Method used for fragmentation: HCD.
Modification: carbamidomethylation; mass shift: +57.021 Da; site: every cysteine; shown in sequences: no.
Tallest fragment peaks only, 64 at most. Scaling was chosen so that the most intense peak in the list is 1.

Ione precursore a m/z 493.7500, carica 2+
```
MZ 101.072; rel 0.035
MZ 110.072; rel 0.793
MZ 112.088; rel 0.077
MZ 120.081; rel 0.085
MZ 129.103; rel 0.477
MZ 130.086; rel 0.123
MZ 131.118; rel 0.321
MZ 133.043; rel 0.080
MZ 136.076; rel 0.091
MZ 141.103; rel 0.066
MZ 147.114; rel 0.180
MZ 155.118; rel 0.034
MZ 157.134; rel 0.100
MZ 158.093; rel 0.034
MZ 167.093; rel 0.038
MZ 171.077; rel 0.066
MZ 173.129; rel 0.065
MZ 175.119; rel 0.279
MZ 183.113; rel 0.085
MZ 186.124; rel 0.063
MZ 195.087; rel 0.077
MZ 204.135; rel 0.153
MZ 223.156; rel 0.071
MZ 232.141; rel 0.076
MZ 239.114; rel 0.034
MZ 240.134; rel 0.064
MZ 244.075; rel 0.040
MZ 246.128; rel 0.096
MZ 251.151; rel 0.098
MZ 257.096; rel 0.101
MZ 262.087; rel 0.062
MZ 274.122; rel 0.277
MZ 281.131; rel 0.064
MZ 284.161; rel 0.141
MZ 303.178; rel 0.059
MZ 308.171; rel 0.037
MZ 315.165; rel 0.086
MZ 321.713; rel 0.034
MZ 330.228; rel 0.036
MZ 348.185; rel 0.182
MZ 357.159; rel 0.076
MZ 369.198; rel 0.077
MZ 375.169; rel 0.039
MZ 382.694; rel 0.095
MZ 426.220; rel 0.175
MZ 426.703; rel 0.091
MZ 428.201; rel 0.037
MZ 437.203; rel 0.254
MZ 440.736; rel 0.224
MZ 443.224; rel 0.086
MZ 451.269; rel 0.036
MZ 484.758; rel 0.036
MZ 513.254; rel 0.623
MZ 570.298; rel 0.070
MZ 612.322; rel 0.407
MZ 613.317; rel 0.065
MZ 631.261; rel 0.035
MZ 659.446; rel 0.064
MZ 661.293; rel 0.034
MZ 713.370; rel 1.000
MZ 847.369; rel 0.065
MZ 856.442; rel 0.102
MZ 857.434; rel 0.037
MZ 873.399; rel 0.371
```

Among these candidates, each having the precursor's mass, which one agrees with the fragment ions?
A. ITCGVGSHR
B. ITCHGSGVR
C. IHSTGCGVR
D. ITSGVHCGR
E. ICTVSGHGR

ICTVSGHGR, option E. b and y ions matched: 5 for A, 6 for B, 6 for C, 4 for D and 11 for E.

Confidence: 90%
Ion assignments:
| m/z | ion |
|---|---|
| 713.370 | y7 |
| 110.072 | immonium H |
| 513.254 | y5 |
| 612.322 | y6 |
| 873.399 | y8 |
| 175.119 | y1 |
| 274.122 | b2 |
| 437.203 | y8++ |
| 348.185 | y7-H2O++ |
| 426.220 | y4 |
| 246.128 | a2 |
| 133.043 | immonium C(cam) |
| 195.087 | internal-GH |
| 369.198 | y3 |
| 112.088 | immonium R-NH3 |
| 232.141 | y2 |
| 357.159 | b3-H2O |
| 262.087 | internal-CT |
| 244.075 | internal-CT-H2O |
| 375.169 | b3 |
| 167.093 | internal-GH-CO |
| 428.201 | y8-H2O++ |
| 158.093 | y1-NH3 |